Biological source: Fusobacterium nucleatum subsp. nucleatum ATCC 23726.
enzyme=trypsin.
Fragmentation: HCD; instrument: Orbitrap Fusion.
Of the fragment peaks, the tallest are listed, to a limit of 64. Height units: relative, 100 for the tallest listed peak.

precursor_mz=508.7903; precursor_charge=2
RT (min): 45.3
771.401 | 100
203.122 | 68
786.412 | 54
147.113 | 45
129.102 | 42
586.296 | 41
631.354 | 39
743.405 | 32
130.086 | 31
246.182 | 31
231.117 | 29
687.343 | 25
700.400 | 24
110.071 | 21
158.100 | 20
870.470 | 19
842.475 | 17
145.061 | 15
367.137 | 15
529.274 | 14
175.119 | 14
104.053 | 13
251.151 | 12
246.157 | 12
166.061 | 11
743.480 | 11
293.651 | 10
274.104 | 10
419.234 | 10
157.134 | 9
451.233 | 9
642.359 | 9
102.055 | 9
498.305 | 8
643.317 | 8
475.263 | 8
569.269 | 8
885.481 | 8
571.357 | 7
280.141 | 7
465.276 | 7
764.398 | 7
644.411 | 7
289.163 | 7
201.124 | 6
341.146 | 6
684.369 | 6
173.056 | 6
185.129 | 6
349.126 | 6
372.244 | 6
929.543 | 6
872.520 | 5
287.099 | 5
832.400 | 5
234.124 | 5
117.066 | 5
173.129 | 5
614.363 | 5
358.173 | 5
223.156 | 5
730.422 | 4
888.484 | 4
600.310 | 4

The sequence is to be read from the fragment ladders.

Charge 2+ and m/z 508.7903 put the neutral mass of the precursor at 1015.566 Da.

y series from the C-terminal end, starting value H2O + H+ (19.018):
y1 147.113: +128.095 = K
y2 246.182: +99.069 = V
y 644.411: +398.229 = unidentified residues
y 743.480: +99.069 = V
y 872.520: +129.040 = E
y 929.543: +57.023 = G
The whole peptide (MH+) lies 87.03 above the last y ion, matching S

Reading the b ions from the N-terminus, with a proton (1.007) as the start:
b2 145.061: +144.054 = a mass that would fit G + S
b3 274.104: +129.043 = E
b5 529.274: +255.170 = a mass that would fit R + V
b6 642.359: +113.085 = L/I
b7 771.401: +129.042 = E
b8 870.470: +99.069 = V
How far from the last b ion to MH+ minus water? 128.09 = K

Given the precursor mass, the b ion at 529.274 and the y ion at 644.411 break bonds that are 156.10 apart: R

The peptide matched here is SGEVRLEVK; its mass is calculated as 1015.566 Da. Note that the steps do not separate L from I.

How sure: near certain
Annotated peaks:
| m/z | ion |
|---|---|
| 147.113 | y1 |
| 246.182 | y2 |
| 644.411 | y5 |
| 743.480 | y6 |
| 372.244 | y6++ |
| 872.520 | y7 |
| 929.543 | y8 |
| 465.276 | y8++ |
| 145.061 | b2 |
| 274.104 | b3 |
| 529.274 | b5 |
| 642.359 | b6 |
| 771.401 | b7 |
| 870.470 | b8 |
| 129.102 | y1-H2O |
| 130.086 | y1-NH3 |
| 117.066 | a2 |
| 614.363 | a6 |
| 743.405 | a7 |
| 842.475 | a8 |
| 498.305 | int EVRL |
| 102.055 | E immonium |
Likely co-fragmented peptide: MVVTPNEAR (2+, m/z 508.76): y1 175.119, b2 231.117, y2 246.157, y5 586.296, y6 687.343, y7 786.412, y8 885.481